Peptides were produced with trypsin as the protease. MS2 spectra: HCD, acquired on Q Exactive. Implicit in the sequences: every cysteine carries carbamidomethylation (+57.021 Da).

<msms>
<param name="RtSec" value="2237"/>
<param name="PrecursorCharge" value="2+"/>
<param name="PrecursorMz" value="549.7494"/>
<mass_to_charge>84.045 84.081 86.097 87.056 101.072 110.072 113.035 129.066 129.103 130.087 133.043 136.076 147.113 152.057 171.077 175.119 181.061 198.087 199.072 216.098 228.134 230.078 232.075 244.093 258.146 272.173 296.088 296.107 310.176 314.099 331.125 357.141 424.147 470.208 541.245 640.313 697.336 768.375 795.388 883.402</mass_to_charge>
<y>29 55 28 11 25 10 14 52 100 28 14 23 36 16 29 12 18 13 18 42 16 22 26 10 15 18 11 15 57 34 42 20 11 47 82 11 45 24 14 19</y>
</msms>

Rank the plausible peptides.
TNDAGVACYK
Certainty: 0.99

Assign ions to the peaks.
84.08 → immonium K-NH3
87.06 → immonium N
101.07 → int AG-CO
129.07 → int AG
129.10 → y1-H2O
130.09 → y1-NH3
133.04 → immonium C(cam)
136.08 → immonium Y
147.11 → y1
198.09 → b2-H2O
199.07 → b2-NH3
216.10 → b2
228.13 → int AGV
230.08 → int ND
232.08 → int AC
244.09 → int DAG
310.18 → y2
314.10 → b3-NH3
331.13 → b3
470.21 → y3
541.25 → y4
640.31 → y5
697.34 → y6
768.38 → y7
883.40 → y8

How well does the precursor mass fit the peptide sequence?
The mass error is +2.8 ppm, as the calculated m/z is 549.7479.